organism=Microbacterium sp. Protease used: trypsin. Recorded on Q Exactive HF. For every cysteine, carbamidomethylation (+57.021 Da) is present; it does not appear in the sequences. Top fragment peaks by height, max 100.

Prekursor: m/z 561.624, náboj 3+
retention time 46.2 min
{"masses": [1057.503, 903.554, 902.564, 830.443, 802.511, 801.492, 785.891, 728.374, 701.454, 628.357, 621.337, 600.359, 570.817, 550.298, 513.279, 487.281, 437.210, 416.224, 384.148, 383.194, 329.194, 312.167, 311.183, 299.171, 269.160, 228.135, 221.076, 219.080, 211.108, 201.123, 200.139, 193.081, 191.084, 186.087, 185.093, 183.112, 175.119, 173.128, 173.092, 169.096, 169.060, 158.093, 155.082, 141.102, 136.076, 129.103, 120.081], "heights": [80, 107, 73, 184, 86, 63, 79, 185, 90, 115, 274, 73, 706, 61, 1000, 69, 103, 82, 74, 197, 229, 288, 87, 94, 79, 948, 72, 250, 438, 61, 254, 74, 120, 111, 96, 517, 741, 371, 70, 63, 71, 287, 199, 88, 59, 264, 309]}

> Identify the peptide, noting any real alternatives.
  INAEDPGRGFLPSPGR | 99%

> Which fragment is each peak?
120.08 is imm F | 155.08 is PG internal | 158.09 is y1-NH3 | 175.12 is y1 | 185.09 is PS internal | 186.09 is NA internal | 200.14 is a2 | 211.11 is b2-NH3 | 228.14 is b2 | 299.17 is b3 | 311.18 is y3-H2O | 312.17 is y3-NH3 | 329.19 is y3 | 416.22 is y4 | 513.28 is y5 | 570.82 is y11^2+ | 628.36 is PGRGFL internal | 728.37 is y14^2+ | 830.44 is y8 | 1057.50 is b10

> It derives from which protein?
biotin carboxylase (F6W70_11620, A0AAD3X0K8, Microbacterium maritypicum), residues 346 to 361 (not unique: other genes encoding it, 2).

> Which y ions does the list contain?
y1, y3, y4, y5, y8, y11 and y14.